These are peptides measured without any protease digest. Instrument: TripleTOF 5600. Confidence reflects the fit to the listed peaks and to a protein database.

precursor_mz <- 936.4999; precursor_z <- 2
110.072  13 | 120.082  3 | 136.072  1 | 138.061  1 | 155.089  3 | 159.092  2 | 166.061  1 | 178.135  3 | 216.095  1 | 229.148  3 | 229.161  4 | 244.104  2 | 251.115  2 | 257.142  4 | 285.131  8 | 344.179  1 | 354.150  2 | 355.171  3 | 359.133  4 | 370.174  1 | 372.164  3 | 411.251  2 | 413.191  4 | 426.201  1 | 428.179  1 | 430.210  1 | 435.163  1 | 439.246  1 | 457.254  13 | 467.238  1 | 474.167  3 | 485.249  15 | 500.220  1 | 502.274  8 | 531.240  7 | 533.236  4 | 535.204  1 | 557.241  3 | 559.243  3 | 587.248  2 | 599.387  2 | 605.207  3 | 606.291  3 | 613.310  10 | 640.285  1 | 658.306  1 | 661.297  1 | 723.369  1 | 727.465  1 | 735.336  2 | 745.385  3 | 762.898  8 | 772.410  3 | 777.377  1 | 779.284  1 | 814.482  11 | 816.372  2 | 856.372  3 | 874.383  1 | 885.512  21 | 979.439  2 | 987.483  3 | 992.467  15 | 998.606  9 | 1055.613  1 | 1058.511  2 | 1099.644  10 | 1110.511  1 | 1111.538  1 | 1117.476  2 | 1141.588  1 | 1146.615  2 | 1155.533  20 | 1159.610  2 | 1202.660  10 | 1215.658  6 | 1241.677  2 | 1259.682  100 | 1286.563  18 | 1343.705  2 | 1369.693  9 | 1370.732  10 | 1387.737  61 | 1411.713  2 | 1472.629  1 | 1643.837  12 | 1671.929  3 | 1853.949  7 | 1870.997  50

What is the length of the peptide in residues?
Its length is 17 residues.

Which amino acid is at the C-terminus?
Leucine or isoleucine, i.e. L/I.

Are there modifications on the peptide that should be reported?
Nope.

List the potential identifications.
LSFHQGCTIASQRLTPL
Confidence: near certain, 99%

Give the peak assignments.
imm(H) at 110.07; imm(F) at 120.08; int SQ at 216.10; y2 at 229.16; int FH-CO at 257.14; int FH at 285.13; int SFH at 372.16; int FHQ at 413.19; a4 at 457.25; b4-H2O at 467.24; b4 at 485.25; int SFHQ at 500.22; y5 at 599.39; b5 at 613.31; y6 at 727.47; y14²⁺ at 762.90; y7 at 814.48; b8-H2O at 856.37; b8 at 874.38; y8 at 885.51; b9 at 987.48; y9 at 998.61; b10 at 1058.51; y10 at 1099.64; y11 at 1202.66; y12-H2O at 1241.68; y12 at 1259.68; y13-H2O at 1369.69; y13-NH3 at 1370.73; y13 at 1387.74; b13-H2O at 1411.71; b15 at 1643.84

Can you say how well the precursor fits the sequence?
The m/z should be 936.4935 in theory, so the error is +6.9 ppm.

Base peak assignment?
For m/z 1259.682, the assignment is y12: the last 12 residues (GCTIASQRLTPL), charge 1+.